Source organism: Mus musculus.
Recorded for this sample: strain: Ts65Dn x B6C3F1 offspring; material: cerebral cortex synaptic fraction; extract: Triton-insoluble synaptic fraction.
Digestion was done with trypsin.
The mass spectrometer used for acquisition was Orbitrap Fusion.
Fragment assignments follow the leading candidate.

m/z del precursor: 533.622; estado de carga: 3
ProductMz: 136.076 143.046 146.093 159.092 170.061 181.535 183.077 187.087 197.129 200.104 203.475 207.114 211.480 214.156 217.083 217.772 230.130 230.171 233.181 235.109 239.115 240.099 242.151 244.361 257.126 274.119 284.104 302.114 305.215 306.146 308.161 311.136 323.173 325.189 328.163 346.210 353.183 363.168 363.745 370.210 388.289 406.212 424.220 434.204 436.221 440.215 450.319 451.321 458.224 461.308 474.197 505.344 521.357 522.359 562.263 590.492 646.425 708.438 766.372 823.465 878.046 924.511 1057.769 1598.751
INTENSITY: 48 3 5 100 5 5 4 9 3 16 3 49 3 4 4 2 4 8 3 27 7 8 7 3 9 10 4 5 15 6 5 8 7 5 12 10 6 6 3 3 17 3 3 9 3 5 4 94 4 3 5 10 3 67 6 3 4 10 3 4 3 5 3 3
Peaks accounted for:
  136.076 imm Y
  159.092 imm W
  200.104 AQ internal
  207.114 a(2)
  214.156 QL-CO internal
  217.083 TD internal
  235.109 b(2)
  242.151 QL internal
  257.126 QQ internal
  274.119 DW-CO internal
  302.114 DW internal
  305.215 intact tag
  306.146 b(3)
  328.163 AQQ internal
  346.210 y(3)-NH3++
  363.168 YAQ internal
  370.210 QQL internal
  406.212 a(4)
  434.204 b(4)
  451.321 y(1)
  458.224 QLTD internal
  474.197 TDWA internal
  522.359 y(2)
  562.263 b(5)
  708.438 y(3)
  823.465 y(4)
  924.511 y(5)
Suggested sequence: AYAQQLTDWAK(tmtpro)
Conf.: 0.99
Molecular formula: C67[13C]7H112N16[15N]2O21; Bond coverage: 9 of 10; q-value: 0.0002; From protein: Protein kinase C and casein kinase substrate in neurons protein 1 (Pacsin1, Q61644); Position in protein: 52-62; Species: Mus musculus; Observed mass: 1597.844 Da; Stretches of unproven order: A1-Y2